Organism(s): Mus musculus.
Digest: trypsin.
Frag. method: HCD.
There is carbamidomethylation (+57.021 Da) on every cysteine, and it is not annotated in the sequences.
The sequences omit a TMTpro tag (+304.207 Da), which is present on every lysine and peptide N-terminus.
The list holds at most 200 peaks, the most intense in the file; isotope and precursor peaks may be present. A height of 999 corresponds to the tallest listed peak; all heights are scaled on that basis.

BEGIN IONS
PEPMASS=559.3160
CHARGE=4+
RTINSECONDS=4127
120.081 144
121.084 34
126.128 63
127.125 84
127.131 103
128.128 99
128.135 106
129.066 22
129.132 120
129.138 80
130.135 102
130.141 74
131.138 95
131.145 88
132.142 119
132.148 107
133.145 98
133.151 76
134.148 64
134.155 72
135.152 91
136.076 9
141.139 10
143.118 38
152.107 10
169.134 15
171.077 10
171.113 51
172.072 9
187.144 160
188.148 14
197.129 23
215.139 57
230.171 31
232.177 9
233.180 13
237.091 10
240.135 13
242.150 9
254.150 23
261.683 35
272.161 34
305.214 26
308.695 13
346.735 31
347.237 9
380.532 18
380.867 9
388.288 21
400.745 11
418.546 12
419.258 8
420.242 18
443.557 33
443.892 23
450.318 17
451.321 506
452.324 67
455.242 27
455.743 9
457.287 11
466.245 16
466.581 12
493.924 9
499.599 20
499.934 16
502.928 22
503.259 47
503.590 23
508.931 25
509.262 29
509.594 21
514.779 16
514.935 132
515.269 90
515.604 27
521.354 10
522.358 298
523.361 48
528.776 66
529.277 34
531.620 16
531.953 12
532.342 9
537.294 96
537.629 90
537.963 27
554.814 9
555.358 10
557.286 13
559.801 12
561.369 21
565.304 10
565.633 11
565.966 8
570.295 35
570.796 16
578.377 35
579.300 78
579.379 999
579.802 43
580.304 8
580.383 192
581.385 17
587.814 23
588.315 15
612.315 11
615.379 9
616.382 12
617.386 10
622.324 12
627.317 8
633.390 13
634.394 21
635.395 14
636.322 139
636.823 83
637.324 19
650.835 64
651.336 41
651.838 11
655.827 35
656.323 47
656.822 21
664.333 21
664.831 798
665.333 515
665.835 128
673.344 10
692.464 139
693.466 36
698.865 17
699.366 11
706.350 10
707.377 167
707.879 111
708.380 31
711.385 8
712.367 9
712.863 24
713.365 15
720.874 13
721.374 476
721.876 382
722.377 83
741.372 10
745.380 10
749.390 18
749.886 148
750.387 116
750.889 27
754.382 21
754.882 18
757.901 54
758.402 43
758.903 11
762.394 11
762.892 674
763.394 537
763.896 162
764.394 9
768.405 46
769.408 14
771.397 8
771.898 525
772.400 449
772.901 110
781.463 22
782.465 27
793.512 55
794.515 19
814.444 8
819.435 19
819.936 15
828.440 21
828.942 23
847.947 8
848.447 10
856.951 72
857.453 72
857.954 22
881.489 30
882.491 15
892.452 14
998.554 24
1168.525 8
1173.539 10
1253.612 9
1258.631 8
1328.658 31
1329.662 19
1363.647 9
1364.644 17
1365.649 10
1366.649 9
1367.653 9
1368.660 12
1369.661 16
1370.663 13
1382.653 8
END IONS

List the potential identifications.
DREGFFTNGLTLGAK
Confidence in the match: very strong, 99%

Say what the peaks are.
{"120.081": "F immonium", "121.084": "F immonium iso1", "126.128": "reporter ion", "127.125": "reporter ion", "127.131": "reporter ion", "128.128": "reporter ion", "128.135": "reporter ion", "129.066": "int GA", "129.132": "reporter ion", "129.138": "reporter ion", "130.135": "reporter ion", "130.141": "reporter ion", "131.138": "reporter ion", "131.145": "reporter ion", "132.142": "reporter ion", "132.148": "reporter ion", "133.145": "reporter ion", "133.151": "reporter ion", "134.148": "reporter ion", "134.155": "reporter ion", "135.152": "reporter ion", "143.118": "int GL-CO", "171.113": "int GL", "172.072": "int NG", "187.144": "int LT-CO", "188.148": "int LT-CO iso1", "197.129": "int LT-H2O", "215.139": "int LT", "242.150": "int LGA", "254.150": "int GLT-H2O", "261.683": "y2^2", "272.161": "int GLT", "305.214": "whole tag", "346.735": "y4^2", "347.237": "y4^2 iso1", "420.242": "b1", "451.321": "y1", "452.324": "y1 iso1", "455.242": "b5^2", "455.743": "b5^2 iso1", "522.358": "y2", "523.361": "y2 iso1", "528.776": "b6^2", "529.277": "b6^2 iso1", "554.814": "precursor-H2O^4", "561.369": "y3-H2O", "570.295": "b7-H2O^2", "570.796": "b7-H2O^2 iso1", "579.300": "b7^2", "579.379": "y3", "579.802": "b7^2 iso1", "580.304": "b7^2 iso2", "580.383": "y3 iso1", "581.385": "y3 iso2", "627.317": "b8-H2O^2", "636.322": "b8^2", "636.823": "b8^2 iso1", "637.324": "b8^2 iso2", "655.827": "b9-H2O^2", "656.323": "b9-NH3^2", "656.822": "b9-NH3^2 iso1", "664.831": "b9^2", "665.333": "b9^2 iso1", "665.835": "b9^2 iso2", "692.464": "y4", "693.466": "y4 iso1", "712.367": "b10-H2O^2", "712.863": "b10-NH3^2", "713.365": "b10-NH3^2 iso1", "721.374": "b10^2", "721.876": "b10^2 iso1", "722.377": "b10^2 iso2", "745.380": "b4-NH3", "762.892": "b11-H2O^2", "763.394": "b11-H2O^2 iso1", "763.896": "b11-H2O^2 iso2", "764.394": "b11-H2O^2 iso3", "771.898": "b11^2", "772.400": "b11^2 iso1", "772.901": "b11^2 iso2", "793.512": "y5", "794.515": "y5 iso1", "819.435": "b12-H2O^2", "819.936": "b12-H2O^2 iso1", "828.440": "b12^2", "828.942": "b12^2 iso1", "847.947": "b13-H2O^2", "848.447": "b13-H2O^2 iso1", "856.951": "b13^2", "857.453": "b13^2 iso1", "857.954": "b13^2 iso2", "892.452": "b5-NH3", "1328.658": "b9", "1329.662": "b9 iso1"}